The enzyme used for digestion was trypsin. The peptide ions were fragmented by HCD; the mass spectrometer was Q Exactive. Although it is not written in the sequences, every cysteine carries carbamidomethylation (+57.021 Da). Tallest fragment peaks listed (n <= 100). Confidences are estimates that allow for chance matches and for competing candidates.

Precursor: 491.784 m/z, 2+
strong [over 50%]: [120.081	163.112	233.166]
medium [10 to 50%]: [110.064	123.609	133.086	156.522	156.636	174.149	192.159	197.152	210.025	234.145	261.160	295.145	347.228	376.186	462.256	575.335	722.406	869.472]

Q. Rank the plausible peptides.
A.
  LFFIDISK (99%)

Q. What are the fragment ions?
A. 234.145: y2 | 347.228: y3 | 462.256: y4 | 575.335: y5 | 722.406: y6 | 869.472: y7 | 261.160: b2 | 233.166: a2 | 295.145: FF internal | 376.186: FID internal | 120.081: immonium F